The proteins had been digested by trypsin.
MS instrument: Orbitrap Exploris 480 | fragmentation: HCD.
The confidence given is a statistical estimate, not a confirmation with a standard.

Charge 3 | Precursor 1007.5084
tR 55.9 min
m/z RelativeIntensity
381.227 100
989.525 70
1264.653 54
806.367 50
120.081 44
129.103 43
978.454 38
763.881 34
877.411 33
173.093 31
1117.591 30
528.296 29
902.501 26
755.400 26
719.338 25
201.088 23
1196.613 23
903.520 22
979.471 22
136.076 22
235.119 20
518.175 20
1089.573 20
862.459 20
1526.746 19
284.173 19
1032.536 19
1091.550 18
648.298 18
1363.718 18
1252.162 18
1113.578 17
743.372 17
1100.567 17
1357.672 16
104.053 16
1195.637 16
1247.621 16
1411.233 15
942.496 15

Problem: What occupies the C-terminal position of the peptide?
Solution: It is lysine (K).

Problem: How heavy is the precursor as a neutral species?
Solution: That works out to 3019.503 Da: (m/z − 1.00728) × 3.

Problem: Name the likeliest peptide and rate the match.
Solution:
1) AEDSDINVIRQDLGMVFQSFNLFPHK (confidence 99%)

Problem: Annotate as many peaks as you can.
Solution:
104.053: immonium M
120.081: immonium F
129.103: y1-18
173.093: a2
201.088: b2
235.119: internal PH
284.173: y2
381.227: y3
518.175: b5
528.296: y4
763.881: b14^2+
902.501: y7
989.525: y8
1032.536: y17^2+
1100.567: y9-17
1117.591: y9
1195.637: y20^2+
1247.621: y10-17
1264.653: y10
1363.718: y11
1526.746: b14